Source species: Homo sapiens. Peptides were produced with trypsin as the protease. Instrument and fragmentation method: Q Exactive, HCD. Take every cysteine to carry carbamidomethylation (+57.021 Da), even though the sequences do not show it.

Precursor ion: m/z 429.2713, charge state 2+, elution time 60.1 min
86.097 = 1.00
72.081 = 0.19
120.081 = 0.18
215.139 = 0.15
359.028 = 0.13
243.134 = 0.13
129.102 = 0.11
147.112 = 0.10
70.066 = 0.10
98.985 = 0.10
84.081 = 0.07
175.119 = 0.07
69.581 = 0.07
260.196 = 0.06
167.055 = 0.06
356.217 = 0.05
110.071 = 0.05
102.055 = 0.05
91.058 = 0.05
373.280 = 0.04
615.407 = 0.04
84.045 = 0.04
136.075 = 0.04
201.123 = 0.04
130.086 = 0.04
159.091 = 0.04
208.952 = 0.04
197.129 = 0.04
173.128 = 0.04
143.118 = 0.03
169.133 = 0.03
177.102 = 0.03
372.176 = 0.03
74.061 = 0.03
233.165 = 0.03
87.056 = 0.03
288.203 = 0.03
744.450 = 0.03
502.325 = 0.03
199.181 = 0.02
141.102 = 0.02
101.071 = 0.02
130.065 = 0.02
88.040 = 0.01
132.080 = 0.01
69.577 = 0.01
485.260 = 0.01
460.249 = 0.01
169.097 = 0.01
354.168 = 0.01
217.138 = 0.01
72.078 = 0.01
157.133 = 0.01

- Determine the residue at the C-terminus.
  Lysine [K].

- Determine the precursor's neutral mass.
  (m/z − 1.00728) × 2 = 856.528 Da.

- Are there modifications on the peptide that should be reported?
  Nope.

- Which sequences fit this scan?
  LEIELLK
Match confidence: strong
Competing matches: LEELLIK [very weak]
The fragments do not clearly separate these candidates.

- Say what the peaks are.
  y1 147.112, y2 260.196, y3 373.280, y4 502.325, y5 615.407, y6 744.450, b2 243.134, b3 356.217, b4 485.260, y1-H2O 129.102, y1-NH3 130.086, a2 215.139, int EIE-H2O 354.168, int EIE 372.176, immonium E-H2O 84.045, immonium K-NH3 84.081, immonium L/I 86.097, immonium E 102.055

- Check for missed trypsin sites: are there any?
  Zero.